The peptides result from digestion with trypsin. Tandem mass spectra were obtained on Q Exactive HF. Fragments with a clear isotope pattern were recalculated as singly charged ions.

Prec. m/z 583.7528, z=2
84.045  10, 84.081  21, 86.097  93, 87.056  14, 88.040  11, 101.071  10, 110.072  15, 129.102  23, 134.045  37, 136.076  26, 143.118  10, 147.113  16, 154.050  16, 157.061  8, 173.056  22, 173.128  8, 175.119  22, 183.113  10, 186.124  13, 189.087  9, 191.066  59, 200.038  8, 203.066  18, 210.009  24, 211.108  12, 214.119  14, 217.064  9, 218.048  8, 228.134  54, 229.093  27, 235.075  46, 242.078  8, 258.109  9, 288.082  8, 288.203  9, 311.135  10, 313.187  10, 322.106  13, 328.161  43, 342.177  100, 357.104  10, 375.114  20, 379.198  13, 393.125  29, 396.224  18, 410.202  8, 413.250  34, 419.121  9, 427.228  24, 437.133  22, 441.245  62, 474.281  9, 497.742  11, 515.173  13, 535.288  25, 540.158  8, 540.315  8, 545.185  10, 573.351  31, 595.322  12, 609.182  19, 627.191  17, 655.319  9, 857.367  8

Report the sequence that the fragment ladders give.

Given a precursor m/z of 583.7528 and a charge of 2+, the neutral mass equals 1165.491 Da.

y ladder (C-terminus first), start = water + proton (19.018):
y1 134.045: +115.027 = D
y2 191.066: +57.021 = G
y4 393.125: +202.059 = maybe A + M, or C + V, or D + S; order not shown
y5 540.158: +147.033 = M(+15.99)
y6 627.191: +87.033 = S
MH+ - last y ion: 539.31 = an open gap

b-ion series, N-terminus onward, starting at 1.007 (a proton):
b2 228.134: +227.127 = maybe A + R, or L/I + N, or Q + V; order not shown
b3 342.177: +114.043 = N
b4 441.245: +99.068 = V
b5 540.315: +99.070 = V

So far the sequence reads <gap 227.127>NVVSM(ox)<gap 202.059>GD, with masses in place of the unread parts.

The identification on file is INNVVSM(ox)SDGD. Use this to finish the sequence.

IN weighs 227.127, for the gap of 227.127.
SD weighs 202.059, for the gap of 202.059.
The peptide's calculated mass is 1165.492 Da.

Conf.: very high, 99%
Peak labels:
- y1, 134.045
- y2, 191.066
- y4, 393.125
- y5, 540.158
- y6, 627.191
- b2, 228.134
- b3, 342.177
- b4, 441.245
- b5, 540.315
- y2-H2O, 173.056
- y3-H2O, 288.082
- y4-H2O, 375.114
- y6-H2O, 609.182
- b2-NH3, 211.108
- a4, 413.250
- NV-CO internal, 186.124
- SD internal, 203.066
- NV internal, 214.119
- SM(ox)-H2O internal, 217.064
- NN internal, 229.093
- SM(ox) internal, 235.075
- NVV internal, 313.187
- SM(ox)S internal, 322.106
- NNV internal, 328.161
- NNVV internal, 427.228
- SM(ox)SD internal, 437.133
- Imm-L/I, 86.097
- Imm-N, 87.056
- Imm-D, 88.040